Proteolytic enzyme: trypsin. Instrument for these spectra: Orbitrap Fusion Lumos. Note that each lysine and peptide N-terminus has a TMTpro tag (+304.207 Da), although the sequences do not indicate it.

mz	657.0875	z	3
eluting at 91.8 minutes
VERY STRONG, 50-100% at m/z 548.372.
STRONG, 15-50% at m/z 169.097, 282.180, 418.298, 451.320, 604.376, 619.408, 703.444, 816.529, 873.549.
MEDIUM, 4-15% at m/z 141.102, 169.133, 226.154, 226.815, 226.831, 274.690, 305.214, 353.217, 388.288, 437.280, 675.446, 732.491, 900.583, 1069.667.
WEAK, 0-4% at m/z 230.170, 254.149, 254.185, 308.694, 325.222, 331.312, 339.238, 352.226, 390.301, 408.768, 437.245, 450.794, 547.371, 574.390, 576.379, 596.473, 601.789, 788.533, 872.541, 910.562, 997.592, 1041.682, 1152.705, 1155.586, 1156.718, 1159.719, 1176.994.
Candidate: LWVLGPVPALAPK, firm, 99%
Formula: C84[13C]14H159N17[15N]4O20; Precursor error: -0.7 ppm; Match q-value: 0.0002; Stretches of unproven order: P6-V7, P8-A9
Interpreted peaks: 548.372 (y_2+), 873.549 (b_5+), 703.444 (b_3+), 816.529 (b_4+), 604.376 (b_2+), 451.320 (y_1+), 619.408 (y_3+), 282.180 (internal PAL), 418.298 (b_1+), 169.097 (internal PA), 1069.667 (b_7+), 900.583 (y_6+), 274.690 (y_2++), 353.217 (internal PALA), 141.102 (internal PA-CO), 305.214 (whole tag), 732.491 (y_4+), 675.446 (a_3+), 1041.682 (a_7+), 450.794 (y_6++), 390.301 (a_1+), 576.379 (a_2+), 788.533 (a_4+), 254.149 (internal GPV)